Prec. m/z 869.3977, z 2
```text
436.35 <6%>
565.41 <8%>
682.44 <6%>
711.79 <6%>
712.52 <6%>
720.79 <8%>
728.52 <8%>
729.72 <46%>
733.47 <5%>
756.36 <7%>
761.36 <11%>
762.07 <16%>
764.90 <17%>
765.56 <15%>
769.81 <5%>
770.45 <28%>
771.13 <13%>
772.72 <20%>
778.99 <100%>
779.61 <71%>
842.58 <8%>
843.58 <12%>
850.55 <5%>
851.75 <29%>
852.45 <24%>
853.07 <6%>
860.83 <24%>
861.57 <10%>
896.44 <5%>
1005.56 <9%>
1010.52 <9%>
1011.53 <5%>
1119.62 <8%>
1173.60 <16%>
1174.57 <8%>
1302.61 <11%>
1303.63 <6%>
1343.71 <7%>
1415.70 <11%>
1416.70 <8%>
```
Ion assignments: 733.47 (y6) | 896.44 (y7) | 1010.52 (y8) | 1173.60 (y9) | 1302.61 (y10) | 1415.70 (y11) | 772.72 (y12 2+) | 436.35 (b4) | 565.41 (b5) | 728.52 (b6) | 842.58 (b7) | 1005.56 (b8) | 1119.62 (b9) | 1343.71 (b11) | 729.72 (b12 2+) | 778.99 (b13 2+) | 860.83 (precursor-H2O 2+) | 1011.53 (y8 M+1) | 1174.57 (y9 M+1) | 1303.63 (y10 M+1) | 1416.70 (y11 M+1)
Proposed sequence: GHKLEYNYNSHNVY
Match confidence: very high, 99%
Chemical formula: C78H108N22O24 | Monoisotopic mass: 1736.7907 Da | Cleavages seen: 11 of 13 | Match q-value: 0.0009 | Taxon: Aequorea victoria | Measured neutral mass: 1736.781 Da | Order taken from the database: G1-H2, S10-H11

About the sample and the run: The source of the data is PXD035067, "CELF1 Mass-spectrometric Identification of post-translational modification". Sample species: Homo sapiens. Sample details: strain: MCF-10A; material: cells, GFP-CELF1 immunoprecipitate gel band; genotype: overexpression of GFP-tagged wild-type CELF1; extract: chymotrypsin digest. Digestion of the proteins employed chymotrypsin. Acquisition details: instrument Orbitrap Fusion Lumos, fragmentation CID. Expect fragment mass errors of up to 0.5 m/z.